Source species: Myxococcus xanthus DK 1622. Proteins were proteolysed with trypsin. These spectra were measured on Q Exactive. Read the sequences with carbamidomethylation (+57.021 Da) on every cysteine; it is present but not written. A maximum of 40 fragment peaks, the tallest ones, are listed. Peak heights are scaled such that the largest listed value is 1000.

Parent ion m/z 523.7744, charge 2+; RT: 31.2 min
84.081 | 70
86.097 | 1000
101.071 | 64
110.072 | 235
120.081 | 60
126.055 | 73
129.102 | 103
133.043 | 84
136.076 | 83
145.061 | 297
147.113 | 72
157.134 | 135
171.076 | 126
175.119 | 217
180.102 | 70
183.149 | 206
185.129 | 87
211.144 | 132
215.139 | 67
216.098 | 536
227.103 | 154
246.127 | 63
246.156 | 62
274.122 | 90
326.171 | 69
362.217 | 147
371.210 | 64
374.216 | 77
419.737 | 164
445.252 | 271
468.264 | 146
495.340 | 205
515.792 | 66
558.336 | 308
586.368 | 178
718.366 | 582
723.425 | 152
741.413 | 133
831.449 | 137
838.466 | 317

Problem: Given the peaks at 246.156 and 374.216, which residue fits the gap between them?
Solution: The gap equals 128.060 and corresponds to glutamine (Q), which has a residue mass of 128.059.

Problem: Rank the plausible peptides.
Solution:
1. SGALCLAQAR	secure, 99%

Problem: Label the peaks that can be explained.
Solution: 86.097 immonium L/I, 718.366 y6, 216.098 b3, 558.336 y5, 145.061 b2, 445.252 y4, 175.119 y1, 831.449 y7, 157.134 internal-AL-28, 274.122 internal-LC, 185.129 internal-AL, 133.043 immonium C(cam), 374.216 y3, 101.071 immonium Q, 246.127 internal-LC-28, 246.156 y2

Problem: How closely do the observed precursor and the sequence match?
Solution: Error +0.4 ppm vs. calculated m/z 523.7742.

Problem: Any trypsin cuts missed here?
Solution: It has none.

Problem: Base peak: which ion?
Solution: The peak at m/z 86.097 belongs to immonium L/I, i.e. the immonium ion of leucine or isoleucine.

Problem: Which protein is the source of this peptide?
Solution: L-erythro-3,5-diaminohexanoate dehydrogenase N-terminal domain-containing protein (MXAN_4391, Q1D459), residues 195 to 204.